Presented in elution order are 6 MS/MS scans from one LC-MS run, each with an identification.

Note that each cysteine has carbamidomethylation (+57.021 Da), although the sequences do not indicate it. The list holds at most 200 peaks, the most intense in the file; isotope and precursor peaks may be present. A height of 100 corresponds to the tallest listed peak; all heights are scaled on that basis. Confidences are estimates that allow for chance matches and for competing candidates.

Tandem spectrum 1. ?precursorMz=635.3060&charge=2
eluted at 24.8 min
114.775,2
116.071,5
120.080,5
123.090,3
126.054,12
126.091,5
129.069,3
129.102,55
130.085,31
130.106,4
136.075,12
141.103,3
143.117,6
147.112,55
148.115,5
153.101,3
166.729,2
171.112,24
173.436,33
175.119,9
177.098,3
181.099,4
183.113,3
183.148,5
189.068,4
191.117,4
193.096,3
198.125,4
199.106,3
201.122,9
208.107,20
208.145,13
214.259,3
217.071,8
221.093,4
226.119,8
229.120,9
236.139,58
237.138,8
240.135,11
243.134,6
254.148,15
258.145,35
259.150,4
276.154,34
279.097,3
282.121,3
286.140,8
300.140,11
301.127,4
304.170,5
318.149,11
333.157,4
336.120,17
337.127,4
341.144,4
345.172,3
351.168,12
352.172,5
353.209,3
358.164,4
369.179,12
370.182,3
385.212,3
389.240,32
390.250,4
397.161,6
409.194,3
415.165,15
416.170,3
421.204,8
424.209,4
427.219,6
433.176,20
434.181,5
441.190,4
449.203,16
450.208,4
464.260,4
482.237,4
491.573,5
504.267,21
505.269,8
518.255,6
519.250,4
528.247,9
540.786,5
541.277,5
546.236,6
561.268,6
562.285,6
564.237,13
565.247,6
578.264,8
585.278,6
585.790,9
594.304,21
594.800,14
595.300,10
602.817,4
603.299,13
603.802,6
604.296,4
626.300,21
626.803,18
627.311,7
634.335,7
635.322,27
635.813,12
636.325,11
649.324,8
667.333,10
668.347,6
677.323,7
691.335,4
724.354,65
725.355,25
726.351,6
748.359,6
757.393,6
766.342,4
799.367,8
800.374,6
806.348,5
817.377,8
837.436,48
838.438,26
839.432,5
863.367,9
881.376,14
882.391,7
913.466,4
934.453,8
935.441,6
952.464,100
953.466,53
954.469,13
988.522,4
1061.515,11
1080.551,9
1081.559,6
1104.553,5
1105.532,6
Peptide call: [Acetyl]-M[Oxidation]KDLGYDLEK
Match probability: 0.90
Fragment annotation: 129.10 = y1-H2O | 130.09 = y1-NH3 | 130.11 = y1-H2O+i | 136.08 = imm. Y | 143.12 = int LG-CO | 147.11 = y1 | 148.12 = y1+i | 171.11 = int LG | 193.10 = int GY-CO | 201.12 = int DL-CO | 221.09 = int GY | 229.12 = int DL | 243.13 = int LE | 254.15 = b2-CH4SO | 258.15 = y2-H2O | 259.15 = y2-H2O+i | 276.15 = y2 | 279.10 = int YD | 286.14 = int DLG | 300.14 = b2-H2O | 301.13 = b2-NH3 | 318.15 = b2 | 336.12 = int GYD | 337.13 = int GYD+i | 358.16 = int DLE | 369.18 = b3-CH4SO | 370.18 = b3-CH4SO+i | 389.24 = y3 | 415.17 = b3-H2O | 416.17 = b3-H2O+i | 433.18 = b3 | 434.18 = b3+i | 441.19 = b7(2+) | 449.20 = int DLGY | 450.21 = int DLGY+i | 504.27 = y4 | 505.27 = y4+i | 528.25 = b4-H2O | 540.79 = y9(2+) | 585.28 = b5-H2O | 626.30 = precursor-H2O(2+) | 626.80 = precursor-H2O(2+)+i | 649.32 = y5-H2O | 667.33 = y5 | 724.35 = y6 | 725.36 = y6+i | 766.34 = b6 | 817.38 = b7-CH4SO | 837.44 = y7 | 838.44 = y7+i | 863.37 = b7-H2O | 881.38 = b7 | 934.45 = y8-H2O | 935.44 = y8-NH3 | 952.46 = y8 | 953.47 = y8+i | 954.47 = y8+2i | 1080.55 = y9 | 1081.56 = y9+i

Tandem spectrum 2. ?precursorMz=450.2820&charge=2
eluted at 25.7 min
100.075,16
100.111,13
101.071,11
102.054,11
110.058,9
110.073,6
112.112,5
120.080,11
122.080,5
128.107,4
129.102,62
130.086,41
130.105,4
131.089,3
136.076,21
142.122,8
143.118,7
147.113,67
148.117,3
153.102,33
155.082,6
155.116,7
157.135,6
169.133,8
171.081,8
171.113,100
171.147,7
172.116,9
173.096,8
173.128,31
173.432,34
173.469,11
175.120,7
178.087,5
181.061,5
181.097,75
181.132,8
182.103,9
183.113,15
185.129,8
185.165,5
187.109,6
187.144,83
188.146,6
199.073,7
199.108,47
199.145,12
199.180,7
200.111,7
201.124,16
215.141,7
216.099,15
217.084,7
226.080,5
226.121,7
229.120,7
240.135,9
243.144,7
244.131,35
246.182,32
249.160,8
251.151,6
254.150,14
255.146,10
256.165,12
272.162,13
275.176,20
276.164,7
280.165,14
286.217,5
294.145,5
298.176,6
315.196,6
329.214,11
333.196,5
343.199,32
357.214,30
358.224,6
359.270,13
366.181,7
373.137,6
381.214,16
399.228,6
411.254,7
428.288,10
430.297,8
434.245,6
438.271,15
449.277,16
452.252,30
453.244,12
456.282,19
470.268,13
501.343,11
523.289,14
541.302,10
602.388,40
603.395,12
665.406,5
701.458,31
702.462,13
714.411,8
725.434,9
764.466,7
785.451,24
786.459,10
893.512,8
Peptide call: [Delta:H(2)C(2)]-ATVTAALVK
Match probability: 0.85
Fragment annotation: 129.10 = y1-H2O | 130.09 = y1-NH3 | 130.11 = y1-H2O+i | 131.09 = y1-NH3+i | 147.11 = y1 | 148.12 = y1+i | 171.11 = a2 | 172.12 = a2+i | 181.10 = b2-H2O | 182.10 = b2-H2O+i | 199.11 = b2 | 200.11 = b2+i | 226.12 = int TAA-H2O | 244.13 = int TAA | 246.18 = y2 | 254.15 = int VTA-H2O | 256.17 = int AAL | 272.16 = int VTA | 280.17 = b3-H2O | 298.18 = b3 | 343.20 = int VTAA | 357.21 = int TAAL | 359.27 = y3 | 381.21 = b4-H2O | 399.23 = b4 | 430.30 = y4 | 452.25 = b5-H2O | 470.27 = b5 | 501.34 = y5 | 523.29 = b6-H2O | 541.30 = b6 | 602.39 = y6 | 603.40 = y6+i | 701.46 = y7 | 702.46 = y7+i

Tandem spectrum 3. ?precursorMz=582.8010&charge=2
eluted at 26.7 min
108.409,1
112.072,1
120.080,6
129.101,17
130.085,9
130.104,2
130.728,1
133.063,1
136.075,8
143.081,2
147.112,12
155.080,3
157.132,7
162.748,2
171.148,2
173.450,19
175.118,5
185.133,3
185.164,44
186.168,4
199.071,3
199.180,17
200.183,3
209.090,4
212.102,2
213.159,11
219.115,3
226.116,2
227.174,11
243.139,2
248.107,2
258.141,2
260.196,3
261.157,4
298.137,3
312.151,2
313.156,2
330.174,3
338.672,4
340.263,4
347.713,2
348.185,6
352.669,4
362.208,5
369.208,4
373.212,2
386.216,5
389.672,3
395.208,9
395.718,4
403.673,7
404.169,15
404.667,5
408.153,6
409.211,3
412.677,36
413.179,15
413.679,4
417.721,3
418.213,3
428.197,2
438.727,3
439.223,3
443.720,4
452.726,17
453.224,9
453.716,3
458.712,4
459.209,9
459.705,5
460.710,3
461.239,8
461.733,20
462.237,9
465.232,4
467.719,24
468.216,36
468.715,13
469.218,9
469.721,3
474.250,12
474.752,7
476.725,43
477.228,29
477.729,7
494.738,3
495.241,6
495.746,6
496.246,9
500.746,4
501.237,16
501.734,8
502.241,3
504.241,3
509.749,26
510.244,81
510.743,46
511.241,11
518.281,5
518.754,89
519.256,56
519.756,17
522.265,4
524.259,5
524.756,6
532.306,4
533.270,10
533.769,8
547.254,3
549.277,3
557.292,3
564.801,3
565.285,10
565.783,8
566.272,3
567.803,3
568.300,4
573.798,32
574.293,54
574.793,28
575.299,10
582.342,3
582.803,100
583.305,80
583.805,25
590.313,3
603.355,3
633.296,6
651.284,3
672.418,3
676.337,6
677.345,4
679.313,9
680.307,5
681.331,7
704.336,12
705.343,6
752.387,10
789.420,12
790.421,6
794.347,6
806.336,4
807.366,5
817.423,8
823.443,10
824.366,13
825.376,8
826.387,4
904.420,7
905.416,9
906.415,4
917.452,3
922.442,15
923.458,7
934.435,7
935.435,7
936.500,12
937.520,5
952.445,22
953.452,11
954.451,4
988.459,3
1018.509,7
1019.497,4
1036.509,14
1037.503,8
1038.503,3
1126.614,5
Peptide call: VLPGVEAISNK with a calcium ion in place of two protons (+37.947 Da); the site is not settled
Match probability: 0.90
Fragment annotation: 130.09 = y1-NH3 | 147.11 = y1 | 185.16 = a2 | 186.17 = a2+i | 213.16 = b2 | 258.14 = y5-NH3(2+) | 261.16 = y2 | 330.17 = y3-H2O | 348.19 = y3 | 428.20 = y8(2+) | 467.72 = y9-H2O(2+) | 468.22 = y9-NH3(2+) | 468.72 = y9-NH3(2+)+i | 469.22 = y9-NH3(2+)+2i | 469.72 = y9-NH3(2+)+3i | 476.73 = y9(2+) | 477.23 = y9(2+)+i | 477.73 = y9(2+)+2i | 524.26 = y10-H2O(2+) | 524.76 = y10-NH3(2+) | 532.31 = y5 | 533.27 = y10(2+) | 533.77 = y10(2+)+i | 573.80 = precursor-H2O(2+) | 574.29 = precursor-NH3(2+) | 574.79 = precursor-NH3(2+)+i | 575.30 = precursor-NH3(2+)+2i | 582.80 = precursor(2+) | 583.31 = precursor(2+)+i | 583.81 = precursor(2+)+2i | 633.30 = b6 | 676.34 = a7 | 677.35 = a7+i | 704.34 = b7 | 705.34 = b7+i | 789.42 = a8 | 790.42 = a8+i | 817.42 = b8 | 934.44 = y9-H2O | 935.44 = y9-H2O+i | 952.45 = y9 | 953.45 = y9+i | 954.45 = y9+2i | 1018.51 = b10

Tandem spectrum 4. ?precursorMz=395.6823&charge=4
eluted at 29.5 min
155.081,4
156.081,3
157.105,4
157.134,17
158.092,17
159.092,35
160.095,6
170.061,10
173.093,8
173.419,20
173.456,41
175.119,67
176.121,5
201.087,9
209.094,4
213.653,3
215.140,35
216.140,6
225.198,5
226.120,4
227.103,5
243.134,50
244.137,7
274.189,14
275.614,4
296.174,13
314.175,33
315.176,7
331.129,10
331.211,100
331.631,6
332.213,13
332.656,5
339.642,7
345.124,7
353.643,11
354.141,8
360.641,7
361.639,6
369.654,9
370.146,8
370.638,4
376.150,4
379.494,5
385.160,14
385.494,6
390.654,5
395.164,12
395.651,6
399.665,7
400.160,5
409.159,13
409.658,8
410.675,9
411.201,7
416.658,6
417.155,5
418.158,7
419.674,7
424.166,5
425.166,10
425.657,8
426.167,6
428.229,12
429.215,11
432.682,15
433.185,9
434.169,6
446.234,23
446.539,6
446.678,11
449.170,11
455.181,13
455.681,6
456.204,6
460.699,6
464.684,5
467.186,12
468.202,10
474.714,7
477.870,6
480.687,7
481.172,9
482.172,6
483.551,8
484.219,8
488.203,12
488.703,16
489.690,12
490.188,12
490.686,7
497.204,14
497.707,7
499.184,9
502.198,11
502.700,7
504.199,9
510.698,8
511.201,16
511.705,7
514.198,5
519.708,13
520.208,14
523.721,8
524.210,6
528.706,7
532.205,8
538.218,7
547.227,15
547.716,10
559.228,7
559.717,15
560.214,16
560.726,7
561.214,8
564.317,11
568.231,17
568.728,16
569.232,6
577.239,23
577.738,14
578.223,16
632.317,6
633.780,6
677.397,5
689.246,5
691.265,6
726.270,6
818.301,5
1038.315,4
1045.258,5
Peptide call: LEALPEEQWDGVR, carrying a calcium ion in place of two protons (+37.947 Da) at an undetermined site
Match probability: 0.90
Fragment annotation: 158.09 = y1-NH3 | 159.09 = imm. W | 160.10 = imm. W+i | 175.12 = y1 | 176.12 = y1+i | 215.14 = a2 | 243.13 = b2 | 244.14 = b2+i | 274.19 = y2 | 314.18 = b3 | 315.18 = b3+i | 331.21 = y3 | 332.21 = y3+i | 428.23 = y4-H2O | 429.22 = y4-NH3 | 446.23 = y4 | 449.17 = int ALPE[Cation:Ca] | 519.71 = y8-H2O(2+) | 520.21 = y8-H2O(2+)+i | 528.71 = y8(2+) | 568.23 = y9-H2O(2+) | 568.73 = y9-H2O(2+)+i | 569.23 = y9-H2O(2+)+2i | 577.24 = y9(2+) | 577.74 = y9(2+)+i | 632.32 = y5 | 633.78 = y10(2+)

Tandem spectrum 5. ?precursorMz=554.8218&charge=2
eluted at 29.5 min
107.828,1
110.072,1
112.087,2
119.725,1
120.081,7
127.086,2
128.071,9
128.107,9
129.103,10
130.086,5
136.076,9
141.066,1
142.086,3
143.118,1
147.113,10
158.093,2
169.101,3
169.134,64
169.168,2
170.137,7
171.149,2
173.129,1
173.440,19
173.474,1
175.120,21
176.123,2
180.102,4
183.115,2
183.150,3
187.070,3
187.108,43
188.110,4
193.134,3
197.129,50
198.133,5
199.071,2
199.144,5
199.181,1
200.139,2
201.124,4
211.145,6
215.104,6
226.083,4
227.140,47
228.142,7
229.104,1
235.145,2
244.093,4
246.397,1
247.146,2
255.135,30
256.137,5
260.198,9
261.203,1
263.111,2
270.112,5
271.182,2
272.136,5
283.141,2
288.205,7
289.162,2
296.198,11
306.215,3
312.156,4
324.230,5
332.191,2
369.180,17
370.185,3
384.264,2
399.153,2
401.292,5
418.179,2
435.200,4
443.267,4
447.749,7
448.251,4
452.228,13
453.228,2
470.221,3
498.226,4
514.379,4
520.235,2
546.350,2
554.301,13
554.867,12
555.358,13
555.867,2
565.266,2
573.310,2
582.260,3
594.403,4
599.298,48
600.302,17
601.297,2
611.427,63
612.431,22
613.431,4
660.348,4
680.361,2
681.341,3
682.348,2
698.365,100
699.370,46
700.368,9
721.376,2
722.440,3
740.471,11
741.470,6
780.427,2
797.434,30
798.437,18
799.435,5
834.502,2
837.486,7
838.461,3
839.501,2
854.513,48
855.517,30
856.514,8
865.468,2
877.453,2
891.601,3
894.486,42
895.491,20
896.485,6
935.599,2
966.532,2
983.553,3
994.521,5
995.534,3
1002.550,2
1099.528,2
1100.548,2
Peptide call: [Delta:H(2)C(2)]-VENEPIIIR
Match probability: 0.90
Fragment annotation: 112.09 = imm. R-NH3 | 158.09 = y1-NH3 | 175.12 = y1 | 176.12 = y1+i | 227.14 = a2 | 228.14 = a2+i | 255.14 = b2 | 256.14 = b2+i | 271.18 = y2-NH3 | 288.21 = y2 | 306.22 = y5(2+) | 324.23 = int PII | 369.18 = b3 | 370.19 = b3+i | 384.26 = y3-NH3 | 401.29 = y3 | 498.23 = b4 | 514.38 = y4 | 594.40 = y5-NH3 | 611.43 = y5 | 612.43 = y5+i | 613.43 = y5+2i | 740.47 = y6 | 741.47 = y6+i | 837.49 = y7-NH3 | 854.51 = y7 | 855.52 = y7+i | 856.51 = y7+2i | 966.53 = y8-NH3 | 983.55 = y8

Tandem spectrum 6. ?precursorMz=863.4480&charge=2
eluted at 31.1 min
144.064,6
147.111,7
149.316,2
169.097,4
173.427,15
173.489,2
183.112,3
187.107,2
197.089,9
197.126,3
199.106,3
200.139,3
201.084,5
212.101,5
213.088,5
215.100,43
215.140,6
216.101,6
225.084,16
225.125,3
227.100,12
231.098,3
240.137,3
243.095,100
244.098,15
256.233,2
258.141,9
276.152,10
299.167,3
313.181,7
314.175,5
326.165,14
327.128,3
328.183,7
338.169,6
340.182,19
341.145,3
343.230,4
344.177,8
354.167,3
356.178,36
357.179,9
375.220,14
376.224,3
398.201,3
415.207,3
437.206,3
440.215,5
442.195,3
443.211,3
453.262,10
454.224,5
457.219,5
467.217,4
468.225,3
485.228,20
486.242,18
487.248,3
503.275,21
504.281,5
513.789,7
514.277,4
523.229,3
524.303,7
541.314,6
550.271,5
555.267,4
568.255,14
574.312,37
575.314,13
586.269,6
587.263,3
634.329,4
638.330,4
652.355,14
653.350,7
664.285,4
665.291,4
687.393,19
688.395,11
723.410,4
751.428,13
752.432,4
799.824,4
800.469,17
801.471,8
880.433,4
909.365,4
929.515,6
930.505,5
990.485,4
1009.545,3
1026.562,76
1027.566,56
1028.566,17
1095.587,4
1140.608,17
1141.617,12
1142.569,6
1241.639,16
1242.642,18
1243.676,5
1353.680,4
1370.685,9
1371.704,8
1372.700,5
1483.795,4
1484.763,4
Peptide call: [Acetyl]-AELETNPELLAQVEK
Match probability: 0.85
Fragment annotation: 147.11 = y1 | 199.11 = int PE-CO | 212.10 = int NP | 215.10 = a2 | 216.10 = a2+i | 225.08 = b2-H2O | 227.10 = int PE | 243.10 = b2 | 244.10 = b2+i | 258.14 = y2-H2O | 276.15 = y2 | 299.17 = int AQV | 313.18 = int LAQ | 326.17 = int LET-H2O | 328.18 = a3 | 338.17 = b3-H2O | 340.18 = int PEL | 344.18 = int LET | 356.18 = b3 | 357.18 = b3+i | 375.22 = y3 | 376.22 = y3+i | 453.26 = int PELL | 454.22 = int NPEL | 503.28 = y4 | 504.28 = y4+i | 513.79 = y9(2+) | 524.30 = int PELLA | 568.26 = b5-H2O | 574.31 = y5 | 575.31 = y5+i | 586.27 = b5 | 652.36 = int PELLAQ | 687.39 = y6 | 688.40 = y6+i | 800.47 = y7 | 801.47 = y7+i | 909.37 = b8-NH3 | 929.52 = y8 | 1009.55 = y9-NH3 | 1026.56 = y9 | 1027.57 = y9+i | 1028.57 = y9+2i | 1140.61 = y10 | 1141.62 = y10+i | 1353.68 = y12-NH3 | 1370.69 = y12 | 1483.80 = y13

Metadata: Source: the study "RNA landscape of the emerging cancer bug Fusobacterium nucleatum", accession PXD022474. The sample derives from Fusobacterium nucleatum subsp. nucleatum ATCC 23726. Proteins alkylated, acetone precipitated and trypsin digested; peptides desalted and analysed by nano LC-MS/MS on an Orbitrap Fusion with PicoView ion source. Sample details: strain: ATCC 23726. Proteolytic enzyme: trypsin. Data were collected with HCD fragmentation on Orbitrap Fusion.